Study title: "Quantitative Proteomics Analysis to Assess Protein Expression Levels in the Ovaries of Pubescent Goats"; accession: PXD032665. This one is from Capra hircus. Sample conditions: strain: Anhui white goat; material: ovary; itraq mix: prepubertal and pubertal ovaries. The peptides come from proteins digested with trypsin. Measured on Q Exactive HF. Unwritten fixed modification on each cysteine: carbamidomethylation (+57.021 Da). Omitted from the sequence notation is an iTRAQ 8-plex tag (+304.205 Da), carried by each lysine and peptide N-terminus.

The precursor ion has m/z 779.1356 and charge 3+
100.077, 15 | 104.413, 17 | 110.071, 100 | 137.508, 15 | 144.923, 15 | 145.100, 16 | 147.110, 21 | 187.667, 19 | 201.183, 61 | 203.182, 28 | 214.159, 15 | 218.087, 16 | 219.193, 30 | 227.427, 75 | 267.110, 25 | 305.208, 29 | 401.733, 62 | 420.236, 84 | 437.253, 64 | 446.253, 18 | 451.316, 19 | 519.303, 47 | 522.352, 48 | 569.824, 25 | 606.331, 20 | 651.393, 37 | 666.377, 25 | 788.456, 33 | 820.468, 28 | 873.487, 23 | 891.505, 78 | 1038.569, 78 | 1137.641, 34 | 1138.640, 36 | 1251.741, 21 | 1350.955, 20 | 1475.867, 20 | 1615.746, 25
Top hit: DVSLTAFVLIALHEAK
Confidence in the match: 99%
Not ruled out: n/a
Modified residues: only the fixed ones; Chemical formula: C94[13C]14H179N25[15N]2O29; Bond coverage: 11 of 15; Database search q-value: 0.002; Precursor neutral mass: 2334.385 Da; Order taken from the database: L4-T5, L9-L12
Explained peaks: 110.071 -> H immonium | 420.236 -> b1 | 451.316 -> y1 | 519.303 -> b2 | 522.352 -> y2 | 606.331 -> b3 | 651.393 -> y3 | 788.456 -> y4 | 820.468 -> b5 | 873.487 -> b6-H2O | 891.505 -> b6 | 1038.569 -> b7 | 1137.641 -> b8 | 1138.640 -> b8 iso1